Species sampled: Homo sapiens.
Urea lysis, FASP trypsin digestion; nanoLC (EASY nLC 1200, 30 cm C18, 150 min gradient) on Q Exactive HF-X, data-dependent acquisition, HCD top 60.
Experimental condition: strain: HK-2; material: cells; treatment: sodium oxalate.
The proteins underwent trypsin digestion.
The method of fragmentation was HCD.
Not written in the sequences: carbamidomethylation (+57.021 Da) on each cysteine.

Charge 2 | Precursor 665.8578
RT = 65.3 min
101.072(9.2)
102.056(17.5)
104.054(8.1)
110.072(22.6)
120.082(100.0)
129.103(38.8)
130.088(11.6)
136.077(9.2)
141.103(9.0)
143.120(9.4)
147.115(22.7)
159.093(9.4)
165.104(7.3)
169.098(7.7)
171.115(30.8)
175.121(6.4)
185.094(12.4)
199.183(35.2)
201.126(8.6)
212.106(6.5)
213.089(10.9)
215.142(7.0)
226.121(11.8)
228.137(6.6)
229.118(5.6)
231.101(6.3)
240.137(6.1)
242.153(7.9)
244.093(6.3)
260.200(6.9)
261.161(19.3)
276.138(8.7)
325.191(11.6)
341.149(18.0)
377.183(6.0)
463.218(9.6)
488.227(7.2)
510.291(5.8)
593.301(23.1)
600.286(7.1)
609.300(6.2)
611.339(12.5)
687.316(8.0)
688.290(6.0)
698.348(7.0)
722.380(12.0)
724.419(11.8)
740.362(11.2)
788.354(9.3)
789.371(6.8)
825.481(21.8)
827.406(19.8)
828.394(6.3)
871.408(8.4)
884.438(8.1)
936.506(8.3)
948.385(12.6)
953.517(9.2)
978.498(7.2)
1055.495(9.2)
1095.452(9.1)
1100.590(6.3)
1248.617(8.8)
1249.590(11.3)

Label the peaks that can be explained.
147.115 y1
260.200 y2
510.291 y4
611.339 y5
724.419 y6
825.481 y7
953.517 y8
1100.590 y9
231.101 b2
129.103 y1-H2O
130.088 y1-NH3
936.506 y8-NH3
213.089 b2-H2O
102.056 a1
377.183 internal-TFQ
101.072 imm(Q)
120.082 imm(F)
136.077 imm(Y)

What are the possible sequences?
ETFQTITSYIK, probability 99%